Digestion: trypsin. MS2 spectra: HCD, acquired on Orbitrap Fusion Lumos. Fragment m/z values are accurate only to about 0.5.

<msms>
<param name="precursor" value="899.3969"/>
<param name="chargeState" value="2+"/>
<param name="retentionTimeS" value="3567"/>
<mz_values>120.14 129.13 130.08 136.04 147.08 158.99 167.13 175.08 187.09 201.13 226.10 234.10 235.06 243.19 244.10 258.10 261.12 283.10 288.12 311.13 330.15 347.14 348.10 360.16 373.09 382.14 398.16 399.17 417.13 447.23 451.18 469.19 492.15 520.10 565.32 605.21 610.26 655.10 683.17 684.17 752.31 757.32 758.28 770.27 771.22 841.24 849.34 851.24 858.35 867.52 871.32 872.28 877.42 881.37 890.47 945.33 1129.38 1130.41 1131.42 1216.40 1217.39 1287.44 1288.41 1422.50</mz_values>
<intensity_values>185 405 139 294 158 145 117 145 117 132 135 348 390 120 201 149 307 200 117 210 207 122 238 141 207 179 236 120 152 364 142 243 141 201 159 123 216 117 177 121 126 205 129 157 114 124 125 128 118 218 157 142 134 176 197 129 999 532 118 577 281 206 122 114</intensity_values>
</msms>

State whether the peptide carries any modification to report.
Yes, modified as follows: oxidation on M3 and carbamidomethylation on C8.

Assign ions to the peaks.
y1 +K: 147.08
y2 +N: 261.12
y3 +V: 360.16
y4 +S: 447.23
y5 +Y: 610.26
y6 +F: 757.32
y9 +PC(cam)D: 1129.38
y9^2: 565.32
y10 +S: 1216.40
y11 +A: 1287.44
b2 +IS: 201.13
b3 +M(ox): 348.10
y1-H2O: 129.13
y2-NH3: 244.10
b3-H2O: 330.15
precursor-H2O^2: 890.47
imm. F: 120.14
imm. Y: 136.04
y6 13C: 758.28
y9 13C: 1130.41
y10 13C: 1217.39
y11 13C: 1288.41

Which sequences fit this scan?
ISM(ox)YASPC(cam)DFYSVNK
Assignment confidence: very high

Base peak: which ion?
The identity of the m/z 1129.38 peak is y9: the last 9 residues (PCDFYSVNK), charge 1+.

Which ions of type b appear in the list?
b2 and b3.

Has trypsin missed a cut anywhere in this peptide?
None present.